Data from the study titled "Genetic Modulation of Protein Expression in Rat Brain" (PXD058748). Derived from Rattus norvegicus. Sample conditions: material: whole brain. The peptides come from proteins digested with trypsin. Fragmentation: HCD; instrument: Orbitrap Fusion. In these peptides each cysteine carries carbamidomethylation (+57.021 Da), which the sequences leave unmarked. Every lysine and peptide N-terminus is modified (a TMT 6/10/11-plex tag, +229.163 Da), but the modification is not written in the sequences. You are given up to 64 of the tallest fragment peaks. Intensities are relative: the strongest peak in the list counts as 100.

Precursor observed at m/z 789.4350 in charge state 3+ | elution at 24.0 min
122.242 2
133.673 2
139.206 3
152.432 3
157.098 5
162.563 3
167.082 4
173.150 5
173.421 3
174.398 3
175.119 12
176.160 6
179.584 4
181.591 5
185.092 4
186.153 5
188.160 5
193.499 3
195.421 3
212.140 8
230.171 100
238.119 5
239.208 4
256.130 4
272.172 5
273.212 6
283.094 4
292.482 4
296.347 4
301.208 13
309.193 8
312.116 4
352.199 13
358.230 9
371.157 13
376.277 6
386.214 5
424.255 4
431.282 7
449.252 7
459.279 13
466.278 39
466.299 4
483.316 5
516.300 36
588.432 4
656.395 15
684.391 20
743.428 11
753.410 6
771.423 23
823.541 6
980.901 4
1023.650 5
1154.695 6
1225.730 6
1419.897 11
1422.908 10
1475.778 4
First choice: AGTGPASPSADAMTVKPPPR (secure)
Modifications: only the fixed ones
Formula: C97[13C]8H174N26[15N]2O31S
Calculated mass: 2365.2830 Da
Matched intensity: 72%
Bond coverage: 13 of 19
From protein: Contactin-2 (Cntn2, P22063)
Residues: 896-915
Protein's organism: Rattus norvegicus
Interpreted peaks:
122.242 2 ?
133.673 2 ?
139.206 3 ?
152.432 3 ?
157.098 5 int SP-CO
162.563 3 ?
167.082 4 int SP-H2O
173.150 5 ?
173.421 3 ?
174.398 3 ?
175.119 12 y1
176.160 6 ?
179.584 4 ?
181.591 5 ?
185.092 4 int SP
186.153 5 ?
188.160 5 ?
193.499 3 ?
195.421 3 ?
212.140 8 ?
230.171 100 tag ion
238.119 5 int TGP-H2O
239.208 4 ?
256.130 4 int TGP
272.172 5 y2
273.212 6 a1
283.094 4 ?
292.482 4 ?
296.347 4 ?
301.208 13 b1
309.193 8 ?
312.116 4 ?
352.199 13 y3-NH3
358.230 9 b2
371.157 13 int PSAD
376.277 6 ?
386.214 5 ?
424.255 4 ?
431.282 7 a3
449.252 7 y4-NH3
459.279 13 b3
466.278 39 y4
466.299 4 ?
483.316 5 ?
516.300 36 b4
588.432 4 ?
656.395 15 a6
684.391 20 b6
743.428 11 a7
753.410 6 b7-H2O
771.423 23 b7
823.541 6 y5
980.901 4 ?
1023.650 5 y7
1154.695 6 y8
1225.730 6 y9
1419.897 11 ?
1422.908 10 ?
1475.778 4 ?